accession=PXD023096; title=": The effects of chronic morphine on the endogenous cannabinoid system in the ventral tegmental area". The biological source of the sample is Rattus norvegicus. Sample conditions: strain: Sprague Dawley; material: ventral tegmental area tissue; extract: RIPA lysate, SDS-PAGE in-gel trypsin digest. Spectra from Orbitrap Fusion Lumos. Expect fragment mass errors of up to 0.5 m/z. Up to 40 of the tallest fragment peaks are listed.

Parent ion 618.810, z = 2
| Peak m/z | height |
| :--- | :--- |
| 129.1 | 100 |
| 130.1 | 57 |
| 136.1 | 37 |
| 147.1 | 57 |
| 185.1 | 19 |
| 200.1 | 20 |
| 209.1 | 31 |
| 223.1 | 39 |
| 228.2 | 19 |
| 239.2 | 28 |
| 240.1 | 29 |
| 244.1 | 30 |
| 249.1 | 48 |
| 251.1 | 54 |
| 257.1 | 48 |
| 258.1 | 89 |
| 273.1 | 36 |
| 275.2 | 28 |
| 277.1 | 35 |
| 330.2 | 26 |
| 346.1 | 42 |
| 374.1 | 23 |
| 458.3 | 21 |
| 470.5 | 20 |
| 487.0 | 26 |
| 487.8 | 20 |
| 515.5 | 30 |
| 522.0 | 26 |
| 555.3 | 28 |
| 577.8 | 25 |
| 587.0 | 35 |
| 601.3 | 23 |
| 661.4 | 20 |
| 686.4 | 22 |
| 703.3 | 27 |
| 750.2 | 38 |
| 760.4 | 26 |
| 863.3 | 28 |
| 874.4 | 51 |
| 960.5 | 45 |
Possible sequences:
#1 [+42.0106]-TM[+15.9949]DKSELVQK [fair]
#2 TM[+15.9949]DK[+42.0106]SELVQK [speculative]
The fragments leave the site open.
Protein: 14-3-3 protein beta/alpha (Ywhab, P35213)
Residues: 2-11
Taxon: Rattus norvegicus
Measured neutral mass: 1235.605 Da
Fragment annotation, taking the likeliest candidate:
* 129.1 = y1-18
* 147.1 = y1
* 257.1 = y2-18
* 258.1 = y2-17
* 273.1 = b2-18
* 275.2 = y2
* 374.1 = y3
* 686.4 = y6-17
* 703.3 = y6
* 750.2 = b6
* 863.3 = b7